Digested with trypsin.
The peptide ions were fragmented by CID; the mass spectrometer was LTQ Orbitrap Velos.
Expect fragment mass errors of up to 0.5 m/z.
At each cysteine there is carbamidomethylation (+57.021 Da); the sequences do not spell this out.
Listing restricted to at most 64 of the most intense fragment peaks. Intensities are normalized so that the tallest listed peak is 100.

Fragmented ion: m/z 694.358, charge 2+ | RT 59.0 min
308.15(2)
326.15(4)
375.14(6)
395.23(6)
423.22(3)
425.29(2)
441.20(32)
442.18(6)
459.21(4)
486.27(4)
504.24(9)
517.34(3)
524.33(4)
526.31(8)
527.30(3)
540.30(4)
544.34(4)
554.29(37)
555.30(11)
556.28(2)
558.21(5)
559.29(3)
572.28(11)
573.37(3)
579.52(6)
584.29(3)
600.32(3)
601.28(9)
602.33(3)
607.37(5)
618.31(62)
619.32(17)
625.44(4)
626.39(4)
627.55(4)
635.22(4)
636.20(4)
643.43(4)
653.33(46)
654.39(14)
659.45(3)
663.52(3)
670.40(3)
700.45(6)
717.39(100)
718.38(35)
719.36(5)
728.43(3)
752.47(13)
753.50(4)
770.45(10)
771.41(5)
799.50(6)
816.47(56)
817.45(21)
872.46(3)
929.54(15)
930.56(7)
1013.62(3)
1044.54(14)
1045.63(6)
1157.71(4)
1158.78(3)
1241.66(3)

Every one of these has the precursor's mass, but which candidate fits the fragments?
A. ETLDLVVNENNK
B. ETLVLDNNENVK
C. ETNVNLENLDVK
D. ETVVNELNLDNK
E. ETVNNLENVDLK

Candidate A: ETLDLVVNENNK. Count the b and y ions that match: 14 for A, 6 for B, 5 for C, 4 for D and 7 for E.

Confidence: 0.99
Assigned peaks: 375.14 = y3, 504.24 = y4, 618.31 = y5, 717.39 = y6, 816.47 = y7, 929.54 = y8, 1044.54 = y9, 1157.71 = y10, 459.21 = b4, 572.28 = b5, 770.45 = b7, 1013.62 = b9, 486.27 = y4-H2O, 600.32 = y5-H2O, 601.28 = y5-NH3, 799.50 = y7-NH3, 326.15 = b3-H2O, 441.20 = b4-H2O, 554.29 = b5-H2O, 653.33 = b6-H2O, 752.47 = b7-H2O, 544.34 = a5, 555.30 = b5-H2O+i, 573.37 = b5+i, 602.33 = y5-NH3+i, 619.32 = y5+i, 654.39 = b6-H2O+i, 718.38 = y6+i, 753.50 = b7-H2O+i, 771.41 = b7+i, 817.45 = y7+i, 930.56 = y8+i, 1045.63 = y9+i, 1158.78 = y10+i